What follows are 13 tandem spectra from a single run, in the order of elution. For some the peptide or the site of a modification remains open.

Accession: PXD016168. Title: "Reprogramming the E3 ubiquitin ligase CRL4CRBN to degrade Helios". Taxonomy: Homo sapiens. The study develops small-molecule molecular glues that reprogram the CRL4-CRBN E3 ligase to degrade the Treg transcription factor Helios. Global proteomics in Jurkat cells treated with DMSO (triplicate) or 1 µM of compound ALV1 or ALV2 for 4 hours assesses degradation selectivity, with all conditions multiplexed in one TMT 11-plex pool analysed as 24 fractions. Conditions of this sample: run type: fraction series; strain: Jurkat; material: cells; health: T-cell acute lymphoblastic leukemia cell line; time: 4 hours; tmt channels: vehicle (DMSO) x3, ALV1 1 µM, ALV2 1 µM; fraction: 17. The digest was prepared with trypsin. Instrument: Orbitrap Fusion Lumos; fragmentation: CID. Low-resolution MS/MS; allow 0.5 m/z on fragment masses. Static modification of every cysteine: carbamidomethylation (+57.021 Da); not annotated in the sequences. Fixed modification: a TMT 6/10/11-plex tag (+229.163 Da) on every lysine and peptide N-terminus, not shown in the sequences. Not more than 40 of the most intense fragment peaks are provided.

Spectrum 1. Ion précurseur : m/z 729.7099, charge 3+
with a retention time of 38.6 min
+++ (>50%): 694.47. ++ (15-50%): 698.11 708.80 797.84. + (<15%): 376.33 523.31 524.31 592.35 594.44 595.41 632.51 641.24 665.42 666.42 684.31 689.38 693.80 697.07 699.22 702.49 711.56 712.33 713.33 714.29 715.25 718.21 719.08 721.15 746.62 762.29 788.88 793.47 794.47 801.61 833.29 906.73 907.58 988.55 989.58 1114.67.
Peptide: QAYTGNN[Deamidated]SSQIQAAM[Oxidation]K (long shot, 35%) or QAYTGN[Deamidated]NSSQIQAAM[Oxidation]K (long shot, 30%) or QAYTGNNSSQ[Deamidated]IQAAM[Oxidation]K (long shot, 10%) or QAYTGNNSSQIQ[Deamidated]AAM[Oxidation]K (long shot, 10%)
Source protein: Mitochondrial import receptor subunit TOM70 (TOMM70, O94826)
Fragment annotation (best match):
  376.33 y1
  523.31 y2
  592.35 b3
  594.44 y3
  595.41 y3+i
  665.42 y4
  666.42 y4+i
  698.11 b11^2
  793.47 y5
  797.84 b13^2
  833.29 b14^2

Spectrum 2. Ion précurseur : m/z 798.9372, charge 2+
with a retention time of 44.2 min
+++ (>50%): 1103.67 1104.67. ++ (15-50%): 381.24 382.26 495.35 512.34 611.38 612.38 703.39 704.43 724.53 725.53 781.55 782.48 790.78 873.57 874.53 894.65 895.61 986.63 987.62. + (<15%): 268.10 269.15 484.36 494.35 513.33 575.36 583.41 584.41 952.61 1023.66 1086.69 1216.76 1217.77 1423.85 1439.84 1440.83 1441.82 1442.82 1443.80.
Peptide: N[Ammonia-loss]GQVIGIGAGQQSR (long shot, 30%) or NGQ[Ammonia-loss]VIGIGAGQQSR (long shot, 10%)
Fragment annotation (best match):
  484.36 a3
  494.35 b3-H2O
  495.35 b3-NH3
  512.34 b3
  575.36 y5
  583.41 a4
  611.38 b4
  612.38 b4+i
  703.39 y7
  724.53 b5
  781.55 b6
  873.57 y9
  894.65 b7
  986.63 y10

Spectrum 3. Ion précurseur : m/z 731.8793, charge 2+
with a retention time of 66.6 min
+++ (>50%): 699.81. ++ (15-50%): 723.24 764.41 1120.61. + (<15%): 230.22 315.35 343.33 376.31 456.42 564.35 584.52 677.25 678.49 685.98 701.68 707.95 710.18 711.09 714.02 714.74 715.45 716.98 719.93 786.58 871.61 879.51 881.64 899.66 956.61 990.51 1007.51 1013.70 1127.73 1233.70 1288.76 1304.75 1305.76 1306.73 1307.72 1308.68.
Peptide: ILQDSLGGN[Deamidated]CR (very likely, 90%)
Modified residues: deamidation on N9
Molecular formula: C57[13C]4H104N17[15N]O21S
Backbone bonds with an ion: 9 of 10
Residues the ladder does not order: N9-C10
Fragment annotation:
  315.35 a1
  343.33 b1
  456.42 b2
  564.35 y5
  584.52 b3
  723.24 prec-H2O^2
  764.41 y7
  786.58 b5
  871.61 a6
  879.51 y8
  881.64 b6-H2O
  899.66 b6
  956.61 b7
  990.51 y9-NH3
  1007.51 y9
  1013.70 b8
  1120.61 y10
  1288.76 b10

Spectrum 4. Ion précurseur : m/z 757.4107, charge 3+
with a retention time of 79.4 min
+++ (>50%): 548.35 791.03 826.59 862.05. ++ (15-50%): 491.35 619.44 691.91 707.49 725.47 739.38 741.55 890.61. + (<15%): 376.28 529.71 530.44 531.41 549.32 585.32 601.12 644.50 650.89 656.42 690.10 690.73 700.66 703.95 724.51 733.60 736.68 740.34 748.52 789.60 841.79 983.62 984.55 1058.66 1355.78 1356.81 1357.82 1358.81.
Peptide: GQQGGGSEPAAAAAVVAAGDK (very likely, 90%)
Modified residues: only the fixed ones
Molecular formula: C90[13C]8H162N26[15N]2O33
Backbone bonds with an ion: 9 of 20
Source protein: Poly(U)-binding-splicing factor PUF60 (PUF60, Q9UHX1)
Residues the ladder does not order: G1-A11
Fragment annotation:
  376.28 y1
  491.35 y2
  530.44 y3-H2O
  548.35 y3
  549.32 y3+i
  585.32 b11^2
  619.44 y4
  656.42 b13^2
  691.91 b14^2
  741.55 b15^2
  789.60 y6
  791.03 b16^2
  826.59 b17^2
  862.05 b18^2
  890.61 b19^2
  983.62 y20-H2O^2

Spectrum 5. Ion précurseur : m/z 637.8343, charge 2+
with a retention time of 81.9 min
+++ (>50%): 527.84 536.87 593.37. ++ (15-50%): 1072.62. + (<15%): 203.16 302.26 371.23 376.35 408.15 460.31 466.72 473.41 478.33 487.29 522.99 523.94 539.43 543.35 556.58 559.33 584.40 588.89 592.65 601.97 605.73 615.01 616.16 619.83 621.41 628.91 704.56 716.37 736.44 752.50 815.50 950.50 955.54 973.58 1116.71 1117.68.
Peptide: DPNCVGTVLA (very likely, 85%)
Modified residues: only the fixed ones
Molecular formula: C51[13C]4H92N13[15N]O18S
Backbone bonds with an ion: 3 of 9
Source protein: DAZ-associated protein 1 (DAZAP1, Q96EP5)
Residues the ladder does not order: D1-V5, G6-T7, L9-A10
Fragment annotation:
  203.16 y2
  302.26 y3
  460.31 y5
  628.91 prec-H2O^2
  955.54 b7-H2O
  973.58 b7
  1072.62 b8

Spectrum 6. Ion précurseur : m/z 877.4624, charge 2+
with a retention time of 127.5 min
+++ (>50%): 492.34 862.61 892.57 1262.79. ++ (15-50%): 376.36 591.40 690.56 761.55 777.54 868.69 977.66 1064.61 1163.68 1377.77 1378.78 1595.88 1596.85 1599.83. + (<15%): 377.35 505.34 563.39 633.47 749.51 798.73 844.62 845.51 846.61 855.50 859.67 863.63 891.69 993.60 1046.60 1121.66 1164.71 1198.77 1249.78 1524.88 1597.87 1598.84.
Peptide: FN[Deamidated]VWDTAGQEK (near certain, 99%)
Modified residues: deamidation on N2
Molecular formula: C74[13C]8H122N16[15N]2O24
Backbone bonds with an ion: 10 of 10
Source protein: GTP-binding nuclear protein Ran (RAN, P62826)
Residues the ladder does not order: none
Fragment annotation:
  376.36 y1
  377.35 b1
  492.34 b2
  505.34 y2
  563.39 a3
  591.40 b3
  633.47 y3
  690.56 y4
  749.51 a4
  761.55 y5
  777.54 b4
  844.62 y6-H2O
  845.51 y6-NH3
  846.61 y6-NH3+i
  862.61 y6
  863.63 y6+i
  868.69 prec-H2O^2
  892.57 b5
  977.66 y7
  993.60 b6
  1046.60 b7-H2O
  1064.61 b7
  1121.66 b8
  1163.68 y8
  1164.71 y8+i
  1249.78 b9
  1262.79 y9
  1377.77 y10
  1378.78 b10

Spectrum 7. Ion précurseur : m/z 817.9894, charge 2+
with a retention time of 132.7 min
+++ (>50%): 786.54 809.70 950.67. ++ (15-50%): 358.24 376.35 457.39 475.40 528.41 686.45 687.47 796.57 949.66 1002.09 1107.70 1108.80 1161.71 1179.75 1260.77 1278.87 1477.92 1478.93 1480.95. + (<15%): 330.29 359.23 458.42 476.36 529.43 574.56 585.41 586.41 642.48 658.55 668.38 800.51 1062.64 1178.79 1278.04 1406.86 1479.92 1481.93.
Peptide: QVAGTPMFVVK (near certain, 99%)
Modified residues: only the fixed ones
Molecular formula: C70[13C]8H129N15[15N]2O18S
Backbone bonds with an ion: 8 of 10
Source protein: Elongation factor 2 (EEF2, P13639)
Residues the ladder does not order: P6-F8
Fragment annotation:
  330.29 a1
  358.24 b1
  376.35 y1
  457.39 b2
  475.40 y2
  476.36 y2+i
  528.41 b3
  529.43 b3+i
  574.56 y3
  585.41 b4
  668.38 b5-H2O
  686.45 b5
  949.66 y6
  1107.70 y8
  1161.71 y9-NH3
  1178.79 y9
  1260.77 y10-NH3

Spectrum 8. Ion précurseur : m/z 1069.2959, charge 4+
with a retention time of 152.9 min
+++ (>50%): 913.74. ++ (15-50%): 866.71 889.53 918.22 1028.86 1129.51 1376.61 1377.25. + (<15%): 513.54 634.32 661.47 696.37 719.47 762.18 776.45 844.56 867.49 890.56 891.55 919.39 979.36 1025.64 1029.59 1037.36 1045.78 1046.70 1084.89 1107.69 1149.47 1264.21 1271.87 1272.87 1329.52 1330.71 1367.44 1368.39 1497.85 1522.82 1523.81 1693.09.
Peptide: AYAALGLPYMNQPQTQLQPQVPGQQPAQPQTHQQMR via the M+1 peak (toss-up, 45%) or AYAALGLPYMNQPQTQLQPQVPGQ[Deamidated]QPAQPQTHQQMR (long shot, 10%) or AYAALGLPYMNQPQTQLQPQVPGQQ[Deamidated]PAQPQTHQQMR (long shot, 10%) or AYAALGLPYMNQPQTQLQPQ[Deamidated]VPGQQPAQPQTHQQMR (long shot, 5%)
Fragment annotation (best match):
  513.54 y8^2
  661.47 y11^2
  719.47 b5
  776.45 b6
  866.71 y15^2
  889.53 b7
  890.56 b7+i
  918.22 y24^3
  1025.64 y8
  1028.86 y18^2
  1271.87 b21^2
  1376.61 y24^2
  1522.82 b12
  1693.09 y29^2

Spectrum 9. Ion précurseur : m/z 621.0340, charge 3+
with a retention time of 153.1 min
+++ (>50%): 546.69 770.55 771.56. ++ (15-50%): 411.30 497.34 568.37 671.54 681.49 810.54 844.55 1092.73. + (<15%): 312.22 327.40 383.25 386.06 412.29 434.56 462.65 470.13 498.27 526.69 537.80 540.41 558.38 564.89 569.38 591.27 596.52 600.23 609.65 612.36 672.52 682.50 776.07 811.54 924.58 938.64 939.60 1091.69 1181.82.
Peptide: IQSIVPALEIANAHR (near certain, 99%)
Modified residues: only the fixed ones
Molecular formula: C80[13C]4H142N23[15N]O23
Backbone bonds with an ion: 11 of 14
Source protein: 60 kDa heat shock protein, mitochondrial (HSPD1, P10809)
Residues the ladder does not order: I1-S3, H14-R15
Fragment annotation:
  312.22 y2
  383.25 y3
  386.06 b5^2
  434.56 b6^2
  462.65 y8^2
  470.13 b7^2
  497.34 y4
  498.27 y4+i
  526.69 b8^2
  540.41 b3-H2O
  546.69 y10^2
  558.38 b3
  568.37 y5
  569.38 y5+i
  591.27 b9^2
  671.54 b4
  672.52 b4+i
  681.49 y6
  770.55 b5
  810.54 y7
  938.64 b7
  1091.69 y10

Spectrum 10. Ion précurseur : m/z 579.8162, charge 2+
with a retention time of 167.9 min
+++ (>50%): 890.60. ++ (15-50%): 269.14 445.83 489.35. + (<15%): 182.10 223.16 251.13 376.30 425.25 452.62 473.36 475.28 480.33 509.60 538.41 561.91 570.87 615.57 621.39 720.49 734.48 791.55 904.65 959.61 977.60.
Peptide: LDYLGVSY (near certain, 99%)
Modified residues: only the fixed ones
Molecular formula: C52[13C]4H84N9[15N]O16
Backbone bonds with an ion: 5 of 7
Source protein: RNA cytidine acetyltransferase (NAT10, Q9H0A0)
Residues the ladder does not order: L1-Y3
Fragment annotation:
  182.10 y1
  251.13 y2-H2O
  269.14 y2
  425.25 y4
  538.41 y5
  570.87 prec-H2O^2
  621.39 b3
  734.48 b4
  791.55 b5
  890.60 b6
  959.61 b7-H2O
  977.60 b7

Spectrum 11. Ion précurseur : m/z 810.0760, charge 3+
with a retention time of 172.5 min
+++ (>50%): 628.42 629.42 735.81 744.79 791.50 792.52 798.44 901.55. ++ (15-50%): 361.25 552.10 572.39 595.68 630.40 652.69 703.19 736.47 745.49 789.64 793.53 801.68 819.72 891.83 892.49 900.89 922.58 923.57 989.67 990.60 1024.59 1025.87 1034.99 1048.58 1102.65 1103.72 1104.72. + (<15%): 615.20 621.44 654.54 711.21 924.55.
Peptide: DLYANTVLSGGST[Dehydrated]M[Oxidation]YPGIADR (long shot, 10%) or DLYANTVLS[Dehydrated]GGSTM[Oxidation]YPGIADR (long shot, 10%) or DLYANTVLSGGS[Dehydrated]TM[Oxidation]YPGIADR (long shot, 10%) or DLYANT[Dehydrated]VLSGGSTM[Oxidation]YPGIADR (long shot, 5%)
Fragment annotation (best match):
  361.25 y3
  621.44 b3
  628.42 y6
  791.50 y7
  819.72 b14^2
  900.89 b15^2
  1034.99 b18^2
  1102.65 b8-NH3

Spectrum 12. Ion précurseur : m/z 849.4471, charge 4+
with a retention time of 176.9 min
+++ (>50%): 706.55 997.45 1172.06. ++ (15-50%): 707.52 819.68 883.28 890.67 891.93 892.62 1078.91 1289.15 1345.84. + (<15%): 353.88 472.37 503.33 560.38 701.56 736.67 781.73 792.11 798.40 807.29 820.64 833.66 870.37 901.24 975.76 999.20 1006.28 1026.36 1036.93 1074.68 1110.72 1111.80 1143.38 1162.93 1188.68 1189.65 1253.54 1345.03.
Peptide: TTGIVMD[Dehydrated]SGDGVTHTVPIYEGYALPHAILR (long shot, 25%) or TTGIVMDSGD[Dehydrated]GVTHTVPIYEGYALPHAILR (long shot, 25%) or TTGIVMDS[Dehydrated]GDGVTHTVPIYEGYALPHAILR (long shot, 10%) or TTGIVMDSGDGVT[Dehydrated]HTVPIYEGYALPHAILR (long shot, 10%)
Fragment annotation (best match):
  353.88 y6^2
  472.37 y4
  701.56 b5
  706.55 y6
  707.52 y6+i
  736.67 y20^3
  792.11 b14^2
  807.29 y14^2
  819.68 y7
  820.64 y7+i
  833.66 b15-H2O^2
  883.28 b16-H2O^2
  890.67 y8
  891.93 b16^2
  975.76 y17^2
  997.45 b18^2
  1026.36 y18^2
  1078.91 b19^2
  1110.72 y10
  1111.80 y10+i
  1143.38 b20^2
  1162.93 b21-H2O^2
  1172.06 b21^2
  1188.68 b10
  1189.65 b10+i
  1253.54 b22^2
  1345.03 b24^2

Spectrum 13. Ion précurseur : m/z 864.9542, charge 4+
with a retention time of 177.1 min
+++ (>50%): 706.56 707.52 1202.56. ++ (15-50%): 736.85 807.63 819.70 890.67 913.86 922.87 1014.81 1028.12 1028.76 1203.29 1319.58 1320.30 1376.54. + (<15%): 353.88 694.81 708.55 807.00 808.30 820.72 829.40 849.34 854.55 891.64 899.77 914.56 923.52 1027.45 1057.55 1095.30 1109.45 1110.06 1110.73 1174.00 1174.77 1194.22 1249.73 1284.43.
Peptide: TTGIVM[Dioxidation]DSGDGVTHIVPIYEGYALPHAILR (long shot, 35%)
Fragment annotation:
  353.88 y6^2
  706.56 y6
  707.52 y6+i
  807.00 y14^2
  819.70 y7
  820.72 y7+i
  890.67 y8
  891.64 y8+i
  922.87 b16^2
  1028.12 b18^2
  1057.55 b28^3
  1095.30 b29^3
  1110.06 b19^2 or y20^2
  1110.73 y10
  1174.00 b20^2
  1202.56 b21^2
  1284.43 b22^2
  1319.58 b23^2
  1376.54 b24^2